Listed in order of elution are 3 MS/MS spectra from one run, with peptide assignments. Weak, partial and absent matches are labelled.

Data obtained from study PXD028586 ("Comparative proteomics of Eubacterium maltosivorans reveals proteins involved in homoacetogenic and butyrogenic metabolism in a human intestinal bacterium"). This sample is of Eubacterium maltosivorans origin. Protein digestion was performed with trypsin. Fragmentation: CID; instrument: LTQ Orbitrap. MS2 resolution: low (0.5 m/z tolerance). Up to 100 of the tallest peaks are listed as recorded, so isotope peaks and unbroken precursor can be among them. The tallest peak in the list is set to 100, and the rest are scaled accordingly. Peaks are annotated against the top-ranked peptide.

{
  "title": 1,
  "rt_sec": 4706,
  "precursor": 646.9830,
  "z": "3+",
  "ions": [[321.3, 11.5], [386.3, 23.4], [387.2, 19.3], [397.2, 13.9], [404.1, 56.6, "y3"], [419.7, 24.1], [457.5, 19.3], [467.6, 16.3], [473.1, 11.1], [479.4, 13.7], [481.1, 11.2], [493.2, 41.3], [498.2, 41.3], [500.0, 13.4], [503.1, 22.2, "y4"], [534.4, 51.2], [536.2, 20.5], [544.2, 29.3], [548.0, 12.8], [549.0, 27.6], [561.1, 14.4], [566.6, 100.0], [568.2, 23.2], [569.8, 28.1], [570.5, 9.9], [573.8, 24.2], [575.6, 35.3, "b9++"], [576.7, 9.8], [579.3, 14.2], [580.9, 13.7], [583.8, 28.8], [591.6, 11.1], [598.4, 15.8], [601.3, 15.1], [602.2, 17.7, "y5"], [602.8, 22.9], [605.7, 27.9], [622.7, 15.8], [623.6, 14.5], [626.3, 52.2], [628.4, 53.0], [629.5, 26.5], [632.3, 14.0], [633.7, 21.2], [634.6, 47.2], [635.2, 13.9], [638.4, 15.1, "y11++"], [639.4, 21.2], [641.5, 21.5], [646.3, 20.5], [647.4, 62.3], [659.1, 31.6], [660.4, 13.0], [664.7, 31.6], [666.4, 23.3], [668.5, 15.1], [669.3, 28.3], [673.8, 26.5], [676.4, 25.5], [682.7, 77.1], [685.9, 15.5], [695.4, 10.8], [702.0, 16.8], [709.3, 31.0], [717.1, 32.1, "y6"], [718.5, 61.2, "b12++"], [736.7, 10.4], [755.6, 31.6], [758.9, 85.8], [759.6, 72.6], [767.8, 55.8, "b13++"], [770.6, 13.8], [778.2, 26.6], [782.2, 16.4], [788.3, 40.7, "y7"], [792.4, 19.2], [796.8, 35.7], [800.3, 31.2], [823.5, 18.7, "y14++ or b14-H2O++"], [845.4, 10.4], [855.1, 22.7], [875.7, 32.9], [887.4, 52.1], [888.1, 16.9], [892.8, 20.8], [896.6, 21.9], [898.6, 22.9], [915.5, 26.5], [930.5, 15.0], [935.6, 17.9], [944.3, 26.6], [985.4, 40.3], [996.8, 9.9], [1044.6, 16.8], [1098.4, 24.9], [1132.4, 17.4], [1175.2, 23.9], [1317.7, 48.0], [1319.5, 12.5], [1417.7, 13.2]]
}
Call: EYLKENPEFADVVEQK isolated at M+1 (0.85) / other (0.15)
Formula: C87H132N20O30
Monoisotopic mass: 1936.9418 Da
Intensity explained: 13%

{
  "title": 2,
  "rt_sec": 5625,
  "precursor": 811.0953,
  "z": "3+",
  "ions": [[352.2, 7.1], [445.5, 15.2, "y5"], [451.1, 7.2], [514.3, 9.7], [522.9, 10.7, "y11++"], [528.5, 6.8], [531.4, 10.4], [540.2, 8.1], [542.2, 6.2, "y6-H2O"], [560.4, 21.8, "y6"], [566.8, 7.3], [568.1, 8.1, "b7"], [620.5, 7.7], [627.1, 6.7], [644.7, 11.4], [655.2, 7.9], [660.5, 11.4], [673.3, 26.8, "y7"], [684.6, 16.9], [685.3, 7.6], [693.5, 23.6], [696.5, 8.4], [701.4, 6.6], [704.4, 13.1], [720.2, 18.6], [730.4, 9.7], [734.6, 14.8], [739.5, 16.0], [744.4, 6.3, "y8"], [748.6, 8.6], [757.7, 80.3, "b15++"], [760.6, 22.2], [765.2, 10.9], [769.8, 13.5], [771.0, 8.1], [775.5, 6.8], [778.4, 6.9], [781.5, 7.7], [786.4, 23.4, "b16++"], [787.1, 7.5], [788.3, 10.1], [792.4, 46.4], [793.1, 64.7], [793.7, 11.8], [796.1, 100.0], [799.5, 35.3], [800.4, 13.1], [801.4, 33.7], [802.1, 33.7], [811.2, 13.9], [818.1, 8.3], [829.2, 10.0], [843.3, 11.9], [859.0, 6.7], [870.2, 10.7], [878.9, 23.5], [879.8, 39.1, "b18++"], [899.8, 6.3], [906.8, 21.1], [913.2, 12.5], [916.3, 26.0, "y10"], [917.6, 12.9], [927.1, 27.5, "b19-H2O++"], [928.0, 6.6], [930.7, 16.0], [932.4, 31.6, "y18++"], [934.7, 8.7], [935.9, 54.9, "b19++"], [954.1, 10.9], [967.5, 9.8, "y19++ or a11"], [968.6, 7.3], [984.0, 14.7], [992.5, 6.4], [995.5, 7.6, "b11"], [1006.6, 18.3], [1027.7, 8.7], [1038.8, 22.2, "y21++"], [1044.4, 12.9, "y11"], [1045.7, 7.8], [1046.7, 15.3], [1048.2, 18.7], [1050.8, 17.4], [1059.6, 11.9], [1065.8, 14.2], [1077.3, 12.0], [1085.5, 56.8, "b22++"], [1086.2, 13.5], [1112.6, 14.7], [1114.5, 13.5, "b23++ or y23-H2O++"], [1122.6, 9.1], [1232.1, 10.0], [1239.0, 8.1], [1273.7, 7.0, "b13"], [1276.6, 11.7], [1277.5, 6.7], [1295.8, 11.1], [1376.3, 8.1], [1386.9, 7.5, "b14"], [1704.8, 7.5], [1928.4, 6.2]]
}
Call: ALAVAAAPTKTDYLQGDAIDLAGGK isolated at M+1 (0.98)
Formula: C107H176N28O36
Monoisotopic mass: 2429.2802 Da
Intensity explained: 32%

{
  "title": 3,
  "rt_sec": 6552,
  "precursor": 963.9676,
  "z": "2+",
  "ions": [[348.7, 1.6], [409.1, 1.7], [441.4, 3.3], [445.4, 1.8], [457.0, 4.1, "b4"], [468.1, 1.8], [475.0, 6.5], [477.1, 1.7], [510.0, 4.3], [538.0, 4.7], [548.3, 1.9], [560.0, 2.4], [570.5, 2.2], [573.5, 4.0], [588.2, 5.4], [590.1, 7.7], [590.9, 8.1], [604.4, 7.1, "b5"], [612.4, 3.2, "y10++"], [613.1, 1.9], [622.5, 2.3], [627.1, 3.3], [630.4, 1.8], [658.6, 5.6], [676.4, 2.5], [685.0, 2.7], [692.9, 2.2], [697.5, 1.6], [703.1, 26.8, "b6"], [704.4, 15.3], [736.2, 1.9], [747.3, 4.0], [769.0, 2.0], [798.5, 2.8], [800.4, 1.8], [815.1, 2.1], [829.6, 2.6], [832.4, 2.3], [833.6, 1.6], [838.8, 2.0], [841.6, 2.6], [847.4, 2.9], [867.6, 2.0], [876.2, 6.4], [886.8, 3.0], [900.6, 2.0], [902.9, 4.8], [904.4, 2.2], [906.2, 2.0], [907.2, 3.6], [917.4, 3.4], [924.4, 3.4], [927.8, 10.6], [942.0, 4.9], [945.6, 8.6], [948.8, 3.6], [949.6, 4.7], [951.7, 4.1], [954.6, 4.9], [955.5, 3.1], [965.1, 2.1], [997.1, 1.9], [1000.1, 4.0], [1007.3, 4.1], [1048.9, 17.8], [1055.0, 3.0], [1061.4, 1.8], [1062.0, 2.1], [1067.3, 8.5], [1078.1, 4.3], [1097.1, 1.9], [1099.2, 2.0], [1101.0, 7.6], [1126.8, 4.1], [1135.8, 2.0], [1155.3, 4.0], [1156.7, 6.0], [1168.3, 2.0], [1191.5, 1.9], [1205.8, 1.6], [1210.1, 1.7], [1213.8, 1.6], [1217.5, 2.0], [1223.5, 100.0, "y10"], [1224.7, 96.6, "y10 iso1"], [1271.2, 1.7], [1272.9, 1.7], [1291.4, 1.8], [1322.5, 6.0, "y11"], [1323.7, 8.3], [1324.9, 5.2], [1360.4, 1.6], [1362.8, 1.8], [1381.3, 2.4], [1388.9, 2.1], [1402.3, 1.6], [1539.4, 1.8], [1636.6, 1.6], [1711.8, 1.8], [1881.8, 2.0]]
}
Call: ILDDFVPPYNAEVYDR isolated at M+1 (0.50) / other (0.50)